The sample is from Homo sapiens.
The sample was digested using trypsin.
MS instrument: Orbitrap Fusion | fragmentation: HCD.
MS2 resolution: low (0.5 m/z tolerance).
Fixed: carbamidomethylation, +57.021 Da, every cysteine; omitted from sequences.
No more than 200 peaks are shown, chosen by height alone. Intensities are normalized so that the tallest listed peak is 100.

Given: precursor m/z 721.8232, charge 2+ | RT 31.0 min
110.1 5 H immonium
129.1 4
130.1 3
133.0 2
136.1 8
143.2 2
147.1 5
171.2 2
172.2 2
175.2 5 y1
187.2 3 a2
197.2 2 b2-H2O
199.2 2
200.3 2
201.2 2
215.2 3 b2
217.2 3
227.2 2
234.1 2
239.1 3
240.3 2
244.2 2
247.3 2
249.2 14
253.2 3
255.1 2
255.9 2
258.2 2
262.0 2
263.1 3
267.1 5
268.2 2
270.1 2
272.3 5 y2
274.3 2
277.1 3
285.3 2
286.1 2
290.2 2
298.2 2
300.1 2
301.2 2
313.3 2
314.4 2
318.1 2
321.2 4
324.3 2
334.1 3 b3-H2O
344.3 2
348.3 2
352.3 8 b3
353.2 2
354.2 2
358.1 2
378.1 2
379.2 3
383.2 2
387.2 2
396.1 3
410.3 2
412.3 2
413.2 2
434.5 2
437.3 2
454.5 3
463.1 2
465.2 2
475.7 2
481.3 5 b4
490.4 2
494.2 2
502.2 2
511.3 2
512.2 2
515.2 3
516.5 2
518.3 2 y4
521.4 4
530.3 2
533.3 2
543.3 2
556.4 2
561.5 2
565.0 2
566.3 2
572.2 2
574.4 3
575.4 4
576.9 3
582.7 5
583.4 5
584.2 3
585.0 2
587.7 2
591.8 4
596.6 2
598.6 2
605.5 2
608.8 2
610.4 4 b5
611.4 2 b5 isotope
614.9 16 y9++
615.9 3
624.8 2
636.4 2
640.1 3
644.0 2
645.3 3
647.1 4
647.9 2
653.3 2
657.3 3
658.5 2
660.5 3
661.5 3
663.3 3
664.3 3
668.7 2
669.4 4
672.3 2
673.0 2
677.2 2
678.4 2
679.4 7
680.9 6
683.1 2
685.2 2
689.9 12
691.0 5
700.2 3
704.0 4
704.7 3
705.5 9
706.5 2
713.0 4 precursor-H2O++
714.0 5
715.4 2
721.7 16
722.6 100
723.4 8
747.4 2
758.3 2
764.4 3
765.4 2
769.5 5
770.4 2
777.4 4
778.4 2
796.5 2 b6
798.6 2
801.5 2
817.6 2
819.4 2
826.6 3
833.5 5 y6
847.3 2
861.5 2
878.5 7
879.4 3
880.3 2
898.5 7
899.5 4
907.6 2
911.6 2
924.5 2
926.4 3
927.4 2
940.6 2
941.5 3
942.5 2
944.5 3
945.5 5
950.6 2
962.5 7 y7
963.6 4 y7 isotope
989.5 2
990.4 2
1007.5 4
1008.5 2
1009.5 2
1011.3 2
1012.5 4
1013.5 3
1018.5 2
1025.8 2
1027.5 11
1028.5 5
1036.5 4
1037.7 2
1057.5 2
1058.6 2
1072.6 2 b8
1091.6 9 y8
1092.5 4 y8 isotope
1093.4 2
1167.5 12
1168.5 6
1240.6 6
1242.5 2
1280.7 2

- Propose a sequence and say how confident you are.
  VDHEEWEM(+15.99)VPR
Probability correct: 99%

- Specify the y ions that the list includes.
  y1, y2, y4, y6, y7, y8 and y9.

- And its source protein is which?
  Starch-binding domain-containing protein 1 (STBD1, O95210), residues 198 to 208.

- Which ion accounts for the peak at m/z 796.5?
  m/z 796.5, ion b6, the first 6 residues (VDHEEW), charge 1+.

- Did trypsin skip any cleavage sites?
  No missed sites.